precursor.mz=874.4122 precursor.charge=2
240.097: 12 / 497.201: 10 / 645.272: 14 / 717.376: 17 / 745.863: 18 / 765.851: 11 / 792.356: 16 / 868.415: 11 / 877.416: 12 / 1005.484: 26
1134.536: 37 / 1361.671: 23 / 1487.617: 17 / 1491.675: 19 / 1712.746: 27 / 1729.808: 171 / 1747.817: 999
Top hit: EQEQVEKC(+57.02)EQELAK (very likely)
PTMs: carbamidomethylation on C8
Formula: C71H118N20O29S
Calculated mass: 1746.8094 Da
Bond coverage: 7 of 13
Protein: Sperm surface protein Sp17 (Spa17, Q62252)
Position in protein: 76-89
Order not shown by the fragments: E1-Q2, Q4-V5, E9-L12, A13-K14
Peak assignments: 1747.817: precursor; 1134.536: y(9); 1005.484: y(8); 1361.671: y(11); 745.863: y(12)++; 717.376: y(6); 792.356: b(13)-H2O++; 240.097: b(2)-H2O; 877.416: y(7); 765.851: b(12)++; 497.201: b(4)-H2O

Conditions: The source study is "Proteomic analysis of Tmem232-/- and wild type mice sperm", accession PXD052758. The origin of the sample is Mus musculus. Experimental condition: material: sperm from caudal epididymis; time: 8 weeks old; multiplexed genotypes: Tmem232 knockout and wild type. Proteolysis: trypsin. Source instrument: timsTOF Pro. Processing: isotope clusters collapsed and converted to charge 1; other peaks left as measured.